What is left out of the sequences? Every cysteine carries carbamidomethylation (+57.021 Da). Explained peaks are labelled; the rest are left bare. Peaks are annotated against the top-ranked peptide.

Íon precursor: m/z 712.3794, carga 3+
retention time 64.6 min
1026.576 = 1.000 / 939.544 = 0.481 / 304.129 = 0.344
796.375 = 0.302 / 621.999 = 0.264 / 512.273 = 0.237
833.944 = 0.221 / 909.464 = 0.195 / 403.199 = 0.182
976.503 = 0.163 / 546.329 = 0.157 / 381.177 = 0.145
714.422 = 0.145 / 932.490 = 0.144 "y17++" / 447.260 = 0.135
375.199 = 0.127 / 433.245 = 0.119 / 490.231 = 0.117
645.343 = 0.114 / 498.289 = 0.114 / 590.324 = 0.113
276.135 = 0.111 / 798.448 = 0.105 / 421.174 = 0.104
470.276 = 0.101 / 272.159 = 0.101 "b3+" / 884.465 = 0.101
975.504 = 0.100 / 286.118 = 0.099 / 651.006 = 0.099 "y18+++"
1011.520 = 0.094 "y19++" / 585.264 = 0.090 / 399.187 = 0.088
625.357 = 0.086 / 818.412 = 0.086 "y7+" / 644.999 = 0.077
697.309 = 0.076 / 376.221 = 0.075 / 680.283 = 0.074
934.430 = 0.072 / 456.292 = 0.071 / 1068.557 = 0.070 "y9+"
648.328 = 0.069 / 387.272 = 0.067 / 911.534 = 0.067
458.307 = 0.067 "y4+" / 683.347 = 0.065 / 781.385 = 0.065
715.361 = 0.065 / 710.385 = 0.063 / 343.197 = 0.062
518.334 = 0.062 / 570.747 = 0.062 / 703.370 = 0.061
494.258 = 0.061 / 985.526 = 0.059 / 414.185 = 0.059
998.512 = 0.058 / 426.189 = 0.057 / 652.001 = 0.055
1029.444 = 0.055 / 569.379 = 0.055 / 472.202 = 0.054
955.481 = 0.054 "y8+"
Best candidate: LASPTGALQDILHMNDVLAR
Estimated confidence: 0.90
Alternative assignments: none found
Modified residues: none | Matched intensity: 9% | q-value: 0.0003 | Neutral mass: 2134.116 Da

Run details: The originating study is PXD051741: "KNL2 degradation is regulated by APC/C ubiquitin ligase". Sampled organism(s): Arabidopsis thaliana. Sample details: extract: IgG bead affinity purification, in-gel tryptic digest. Protein cleavage by trypsin. Tandem mass spectra were obtained on maXis.